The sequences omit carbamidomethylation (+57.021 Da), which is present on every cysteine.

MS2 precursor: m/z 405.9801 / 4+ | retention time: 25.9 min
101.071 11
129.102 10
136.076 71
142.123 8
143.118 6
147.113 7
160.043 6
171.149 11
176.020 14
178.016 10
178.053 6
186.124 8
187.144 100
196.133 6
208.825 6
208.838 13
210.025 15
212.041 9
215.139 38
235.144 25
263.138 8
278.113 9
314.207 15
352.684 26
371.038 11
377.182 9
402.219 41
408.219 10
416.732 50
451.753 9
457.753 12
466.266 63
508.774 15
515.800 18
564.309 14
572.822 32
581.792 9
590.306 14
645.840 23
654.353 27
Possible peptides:
1. TIVYNVVVNRRCK, very high
Modified residues: only the fixed ones
Molecular formula: C70H121N23O19S
Share of listed intensity explained: 68%
Protein match: GON domain-containing protein (A0A1I8G1P9)
Position in protein: 1961-1973
Taxon: Macrostomum lignano
Precursor neutral mass: 1619.891 Da
Order taken from the database: T1-I2, V8-C12
Peak assignments:
147.113,y1
416.732,y6++
466.266,y7++
515.800,y8++
572.822,y9++
654.353,y10++
215.139,b2
314.207,b3
129.102,y1-H2O
408.219,y6-NH3++
457.753,y7-NH3++
564.309,y9-NH3++
645.840,y10-NH3++
187.144,a2
235.144,internal-VY-CO
263.138,internal-VY
278.113,internal-YN
377.182,internal-VYN
136.076,Y immonium

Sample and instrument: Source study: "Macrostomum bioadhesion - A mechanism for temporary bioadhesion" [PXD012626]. Biological source: Macrostomum lignano. Experimental condition: strain: DV1; material: adhesive footprints. Protein digestion was performed with trypsin. Acquisition: HCD on Q Exactive.